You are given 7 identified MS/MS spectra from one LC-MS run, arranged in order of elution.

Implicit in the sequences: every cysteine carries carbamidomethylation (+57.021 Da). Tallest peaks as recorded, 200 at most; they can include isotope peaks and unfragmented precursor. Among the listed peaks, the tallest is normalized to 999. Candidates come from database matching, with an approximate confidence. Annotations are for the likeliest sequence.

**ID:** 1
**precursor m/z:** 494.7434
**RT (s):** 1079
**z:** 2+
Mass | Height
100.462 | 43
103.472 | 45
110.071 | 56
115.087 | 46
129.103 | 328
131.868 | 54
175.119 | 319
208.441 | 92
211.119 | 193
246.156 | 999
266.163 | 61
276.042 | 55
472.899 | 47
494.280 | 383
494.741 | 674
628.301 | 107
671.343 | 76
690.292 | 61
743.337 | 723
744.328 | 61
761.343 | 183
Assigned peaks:
y2	246.156
b7	743.337
p^2+	494.741
y1	175.119
b2-17	211.119
y7	761.343
b6	628.301
y6	690.292
y7-17	744.328
Best match: ARAEAEDAR [0.99]
Chemical formula: C38H65N15O16
Share of listed intensity explained: 72%
Taxon: Homo sapiens
Residues the ladder does not order: A1-R2, E4-E6

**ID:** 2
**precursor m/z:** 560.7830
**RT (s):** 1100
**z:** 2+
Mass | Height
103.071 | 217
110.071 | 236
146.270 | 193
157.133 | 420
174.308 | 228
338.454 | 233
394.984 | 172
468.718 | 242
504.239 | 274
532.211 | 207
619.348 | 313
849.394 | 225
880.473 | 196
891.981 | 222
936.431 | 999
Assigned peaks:
y8	936.431
a2	157.133
y5	619.348
y9^2+	504.239
y8^2+	468.718
y7	849.394
Best match: LASDDTQKSR [0.90]
Chemical formula: C44H77N15O19
Share of listed intensity explained: 56%
Taxon: Homo sapiens
Residues the ladder does not order: T6-R10

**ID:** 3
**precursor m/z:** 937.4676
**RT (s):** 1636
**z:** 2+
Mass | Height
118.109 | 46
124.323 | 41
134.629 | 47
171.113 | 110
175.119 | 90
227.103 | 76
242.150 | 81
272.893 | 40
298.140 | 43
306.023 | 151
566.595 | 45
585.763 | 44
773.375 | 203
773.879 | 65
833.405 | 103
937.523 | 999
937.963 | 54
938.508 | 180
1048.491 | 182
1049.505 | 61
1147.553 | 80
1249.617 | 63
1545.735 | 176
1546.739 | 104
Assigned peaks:
y14^2+	773.375
y9	1048.491
y14	1545.735
b2	171.113
y14 M+1	1546.739
y7	833.405
y1	175.119
b3	242.150
y10	1147.553
int. PE	227.103
y14^2+ M+1	773.879
int. PEA	298.140
Best match: AVASPEATVSQTDENKAR [0.90]
Chemical formula: C76H128N24O31
Share of listed intensity explained: 43%
Residues the ladder does not order: A1-V2, P5-T8, S10-Q11, T12-A17

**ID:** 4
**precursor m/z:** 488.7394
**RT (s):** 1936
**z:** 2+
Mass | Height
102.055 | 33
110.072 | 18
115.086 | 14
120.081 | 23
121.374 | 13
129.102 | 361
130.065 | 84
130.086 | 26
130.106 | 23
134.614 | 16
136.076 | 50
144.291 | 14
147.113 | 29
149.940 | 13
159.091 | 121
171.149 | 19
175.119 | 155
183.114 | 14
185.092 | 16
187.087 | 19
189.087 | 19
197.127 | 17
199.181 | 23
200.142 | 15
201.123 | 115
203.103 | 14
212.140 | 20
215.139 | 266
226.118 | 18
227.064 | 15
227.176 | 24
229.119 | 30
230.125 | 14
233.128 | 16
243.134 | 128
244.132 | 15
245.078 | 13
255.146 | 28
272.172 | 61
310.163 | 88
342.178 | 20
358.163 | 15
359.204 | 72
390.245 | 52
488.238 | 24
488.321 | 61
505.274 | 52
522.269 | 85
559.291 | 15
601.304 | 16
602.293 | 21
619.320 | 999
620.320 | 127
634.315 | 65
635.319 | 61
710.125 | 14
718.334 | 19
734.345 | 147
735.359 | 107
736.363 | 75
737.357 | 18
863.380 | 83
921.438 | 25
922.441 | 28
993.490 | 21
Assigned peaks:
y5	619.320
a2	215.139
y1	175.119
y6	734.345
b2	243.134
y5 M+1	620.320
y5^2+	310.163
y4	522.269
y7	863.380
y3	359.204
y2	272.172
imm Y	136.076
imm E	102.055
y2-17	255.146
y5-17	602.293
y3-17	342.178
y5-18	601.304
int. SP	185.092
int. ED-18	227.064
b3	358.163
int. ED	245.078
Best match: IEDPYSPR [0.99]
Chemical formula: C43H65N11O15
Share of listed intensity explained: 58%
Taxon: Homo sapiens
Residues the ladder does not order: none
Looks chimeric with: IKDIAWTEDSKR (3+, m/z 487.93): y3 390.245, y4 505.274, y5 634.315, y6 735.359, y7 921.438

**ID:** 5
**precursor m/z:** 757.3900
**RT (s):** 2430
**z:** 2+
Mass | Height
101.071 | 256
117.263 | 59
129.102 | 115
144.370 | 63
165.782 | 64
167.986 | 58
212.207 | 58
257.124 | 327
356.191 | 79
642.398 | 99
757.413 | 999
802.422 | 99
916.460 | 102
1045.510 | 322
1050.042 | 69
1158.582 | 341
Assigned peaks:
y10	1158.582
b3	257.124
y9	1045.510
a2	101.071
y8	916.460
y6	642.398
y7	802.422
b4	356.191
Best match: GAQVIENCPVTGIR [0.90]
Chemical formula: C63H108N20O21S
Share of listed intensity explained: 52%
Taxon: Homo sapiens
Residues the ladder does not order: G1-Q3, P9-R14

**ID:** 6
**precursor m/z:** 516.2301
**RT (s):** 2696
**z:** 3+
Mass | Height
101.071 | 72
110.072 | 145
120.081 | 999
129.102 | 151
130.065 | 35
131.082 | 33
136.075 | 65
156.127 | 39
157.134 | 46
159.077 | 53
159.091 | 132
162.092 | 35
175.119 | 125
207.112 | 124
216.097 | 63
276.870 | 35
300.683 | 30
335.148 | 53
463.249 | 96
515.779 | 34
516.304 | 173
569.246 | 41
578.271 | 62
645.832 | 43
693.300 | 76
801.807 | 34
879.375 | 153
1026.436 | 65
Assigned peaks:
imm F	120.081
y6	879.375
y1-18	129.102
imm W	159.091
a2	207.112
y3	463.249
y5	693.300
imm Q	101.071
y7	1026.436
int. SQ	216.097
y4	578.271
int. SA	159.077
y8-17^2+	569.246
int. SA-28	131.082
Best match: FSASQFWDDCRK [0.90]
Chemical formula: C68H95N19O21S
Share of listed intensity explained: 70%
Taxon: Homo sapiens
Residues the ladder does not order: F1-Q5, C10-K12

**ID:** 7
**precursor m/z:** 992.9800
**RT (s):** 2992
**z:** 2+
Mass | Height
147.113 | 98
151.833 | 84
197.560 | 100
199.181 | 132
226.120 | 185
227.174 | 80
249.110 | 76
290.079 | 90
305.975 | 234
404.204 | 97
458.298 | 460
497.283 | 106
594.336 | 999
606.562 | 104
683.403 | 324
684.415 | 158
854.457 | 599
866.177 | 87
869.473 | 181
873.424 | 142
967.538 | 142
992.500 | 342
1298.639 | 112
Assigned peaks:
y5	594.336
y7	854.457
int. PQ	226.120
y8	967.538
a2	199.181
y11	1298.639
y4	497.283
b2	227.174
Best match: ILDESEDTDLPYPPPQR [0.90]
Chemical formula: C87H133N21O32
Share of listed intensity explained: 48%
Taxon: Homo sapiens
Residues the ladder does not order: D3-E6, D7-D9, P11-Y12, P14-R17

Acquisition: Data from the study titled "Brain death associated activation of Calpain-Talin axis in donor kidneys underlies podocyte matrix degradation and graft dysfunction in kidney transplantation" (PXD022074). The sample analysed here came from Homo sapiens. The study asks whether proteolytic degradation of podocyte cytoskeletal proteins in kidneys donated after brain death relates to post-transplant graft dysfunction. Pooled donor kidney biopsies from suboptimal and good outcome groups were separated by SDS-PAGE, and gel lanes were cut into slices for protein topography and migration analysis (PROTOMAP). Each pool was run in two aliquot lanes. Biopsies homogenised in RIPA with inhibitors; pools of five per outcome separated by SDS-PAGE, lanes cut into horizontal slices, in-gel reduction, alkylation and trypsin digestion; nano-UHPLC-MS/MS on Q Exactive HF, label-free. Sample conditions: run type: fraction series; material: kidney cortex biopsy, pooled; fraction: gel slice 05. The digest was prepared with trypsin. Tandem mass spectra were obtained on Q Exactive HF.